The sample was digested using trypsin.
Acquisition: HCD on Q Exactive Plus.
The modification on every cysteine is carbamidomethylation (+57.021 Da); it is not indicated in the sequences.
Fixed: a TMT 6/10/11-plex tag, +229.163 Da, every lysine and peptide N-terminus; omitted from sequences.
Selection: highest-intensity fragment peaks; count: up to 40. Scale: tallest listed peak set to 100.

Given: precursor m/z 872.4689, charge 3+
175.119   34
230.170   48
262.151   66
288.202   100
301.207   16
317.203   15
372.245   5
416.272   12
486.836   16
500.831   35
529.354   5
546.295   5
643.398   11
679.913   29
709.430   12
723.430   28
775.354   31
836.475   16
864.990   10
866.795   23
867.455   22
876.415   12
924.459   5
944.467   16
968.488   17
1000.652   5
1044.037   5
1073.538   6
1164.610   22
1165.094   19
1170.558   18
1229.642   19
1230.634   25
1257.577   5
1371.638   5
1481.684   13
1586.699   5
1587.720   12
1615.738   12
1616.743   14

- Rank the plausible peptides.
  SVINKPFNSPEGPICNDLR (firm)

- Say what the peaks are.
  y1+ 175.12
whole tag 230.17
y2+ 288.20
b1+ 317.20
b2+ 416.27
b5++ 500.83
b3+ 529.35
b4+ 643.40
b8++ 679.91
b9++ 723.43
b11++ 836.48
b12++ 864.99
prec-NH3+++ 866.80
y8+ 944.47
b5+ 1000.65
y16++ 1044.04
b17++ 1164.61
y10+ 1170.56
y11+ 1257.58
y12+ 1371.64
y14+ 1615.74
y14+ 13C 1616.74

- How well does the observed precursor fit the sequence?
  That is an error of -3.6 ppm, since the calculated m/z is 872.4720.

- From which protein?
  Isoleucine--tRNA ligase (ileS, A0A3T1CEP5), residues 407 to 425.